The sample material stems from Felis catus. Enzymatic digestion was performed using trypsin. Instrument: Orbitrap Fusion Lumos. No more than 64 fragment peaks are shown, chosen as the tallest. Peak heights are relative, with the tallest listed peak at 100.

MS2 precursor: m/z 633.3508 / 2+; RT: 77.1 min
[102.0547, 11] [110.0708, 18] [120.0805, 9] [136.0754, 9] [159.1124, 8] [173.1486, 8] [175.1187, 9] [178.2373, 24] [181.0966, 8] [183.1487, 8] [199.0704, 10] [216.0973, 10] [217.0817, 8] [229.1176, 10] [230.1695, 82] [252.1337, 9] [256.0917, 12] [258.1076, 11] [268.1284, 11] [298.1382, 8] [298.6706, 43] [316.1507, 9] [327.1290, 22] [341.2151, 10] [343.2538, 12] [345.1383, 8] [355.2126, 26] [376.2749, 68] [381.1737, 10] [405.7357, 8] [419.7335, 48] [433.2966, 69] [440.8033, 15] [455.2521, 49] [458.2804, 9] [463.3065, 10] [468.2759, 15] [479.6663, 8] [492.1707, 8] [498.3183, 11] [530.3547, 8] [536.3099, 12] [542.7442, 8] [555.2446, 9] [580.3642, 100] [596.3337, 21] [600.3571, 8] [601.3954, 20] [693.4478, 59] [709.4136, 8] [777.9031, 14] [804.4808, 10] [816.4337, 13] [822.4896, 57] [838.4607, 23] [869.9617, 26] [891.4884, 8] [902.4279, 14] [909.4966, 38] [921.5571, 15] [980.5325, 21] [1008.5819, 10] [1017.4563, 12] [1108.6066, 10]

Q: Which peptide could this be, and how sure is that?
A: {"AGESVELFGK(+229.16)": "99%"}

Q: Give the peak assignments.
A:
580.3642	y3
230.1695	cleaved tag
433.2966	y2
376.2749	y1
693.4478	y4
822.4896	y5
327.1290	b4-H2O
921.5571	y6
258.1076	b3
102.0547	imm E
1008.5819	y7
804.4808	y5-H2O
316.1507	int ESV
120.0805	imm F
555.2446	b6-H2O
345.1383	b4
298.1382	int ESV-H2O

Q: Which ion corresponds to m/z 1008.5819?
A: m/z 1008.5819 represents y7, namely the last 7 residues (SVELFGK), charge 1+.

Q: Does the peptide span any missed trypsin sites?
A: None.

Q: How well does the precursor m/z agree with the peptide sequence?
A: Referenced to the computed m/z of 633.3506, the error is +0.3 ppm.